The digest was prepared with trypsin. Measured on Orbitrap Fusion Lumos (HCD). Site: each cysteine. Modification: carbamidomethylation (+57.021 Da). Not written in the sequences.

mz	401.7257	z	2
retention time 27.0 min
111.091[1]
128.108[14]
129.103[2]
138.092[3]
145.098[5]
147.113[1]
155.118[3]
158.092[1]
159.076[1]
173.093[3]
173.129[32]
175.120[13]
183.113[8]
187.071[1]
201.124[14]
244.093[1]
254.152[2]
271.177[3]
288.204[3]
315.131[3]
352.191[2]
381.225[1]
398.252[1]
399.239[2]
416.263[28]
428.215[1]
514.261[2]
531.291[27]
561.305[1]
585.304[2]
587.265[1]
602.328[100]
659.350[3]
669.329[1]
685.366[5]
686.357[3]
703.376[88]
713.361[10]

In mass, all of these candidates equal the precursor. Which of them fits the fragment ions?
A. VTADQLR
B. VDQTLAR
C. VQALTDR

It is A, VTADQLR.

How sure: 0.99
Ion assignments:
y1 +R	175.120
y2 +L	288.204
y3 +Q	416.263
y4 +D	531.291
y5 +A	602.328
y6 +T	703.376
y6^2	352.191
b2 +VT	201.124
y1-17	158.092
y2-17	271.177
y3-18	398.252
y3-17	399.239
y4-17	514.261
y5-17	585.304
y6-18	685.366
b2-18	183.113
b3-18	254.152
a2	173.129
internal TA-28	145.098
internal AD-28	159.076
internal TA	173.093
internal AD	187.071
internal DQ	244.093
internal ADQ	315.131
internal ADQL	428.215